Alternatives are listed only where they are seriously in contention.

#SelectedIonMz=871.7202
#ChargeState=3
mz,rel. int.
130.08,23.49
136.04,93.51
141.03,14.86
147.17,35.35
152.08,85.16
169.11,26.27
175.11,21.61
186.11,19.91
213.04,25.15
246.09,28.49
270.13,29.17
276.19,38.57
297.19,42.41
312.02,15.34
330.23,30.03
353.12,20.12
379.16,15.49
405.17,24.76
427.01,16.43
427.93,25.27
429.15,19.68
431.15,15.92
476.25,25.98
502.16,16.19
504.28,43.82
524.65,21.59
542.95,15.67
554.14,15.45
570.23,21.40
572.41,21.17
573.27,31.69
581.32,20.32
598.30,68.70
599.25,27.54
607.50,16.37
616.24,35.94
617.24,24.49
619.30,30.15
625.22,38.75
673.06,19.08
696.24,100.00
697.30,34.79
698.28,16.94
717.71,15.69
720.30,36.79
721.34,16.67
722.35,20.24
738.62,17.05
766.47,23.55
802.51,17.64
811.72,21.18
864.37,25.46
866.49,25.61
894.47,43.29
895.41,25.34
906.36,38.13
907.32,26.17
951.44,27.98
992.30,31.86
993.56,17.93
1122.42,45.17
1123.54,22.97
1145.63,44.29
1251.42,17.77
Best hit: RSS(+79.97)TLAPAQPDGTESEWTDVETR, 45%; alternatively RS(+79.97)STLAPAQPDGTESEWTDVETR, 40%; alternatively RSST(+79.97)LAPAQPDGTESEWTDVETR, 15%
Same sequence; the site is what is uncertain.
Protein: Kinesin-like protein KIF23 (Kif23, E9Q5G3)
Position in protein: 903-925
Species: Mus musculus
Precursor neutral mass: 2612.139 Da
Interpreted peaks for the first candidate: 175.11 [y1]; 276.19 [y2]; 405.17 [y3]; 504.28 [y4]; 598.30 [b6-H3PO4]; 599.25 [b6-H3PO4 M+1]; 619.30 [y5]; 625.22 [b5]; 696.24 [b6]; 697.30 [b6 M+1]; 720.30 [y6]; 721.34 [y6 M+1]; 766.47 [b8-H3PO4]; 811.72 [y14++]; 864.37 [b8]; 866.49 [y15-H2O++]; 894.47 [b9-H3PO4]; 895.41 [b9-H3PO4 M+1]; 906.36 [y7]; 907.32 [y7 M+1]; 992.30 [b9]; 1122.42 [y9]; 1123.54 [y9 M+1]; 1251.42 [y10]

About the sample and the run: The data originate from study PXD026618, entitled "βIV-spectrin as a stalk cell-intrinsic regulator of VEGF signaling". Sample species: Mus musculus. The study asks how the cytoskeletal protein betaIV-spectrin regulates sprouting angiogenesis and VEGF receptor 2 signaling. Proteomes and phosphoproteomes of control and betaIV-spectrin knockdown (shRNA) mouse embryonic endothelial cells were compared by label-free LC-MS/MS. Sample details: material: endothelial cells; extract: phosphopeptide enrichment, TiO2. These spectra were measured on Orbitrap Fusion Lumos. Fragment masses are of low resolution, good to about 0.5 m/z.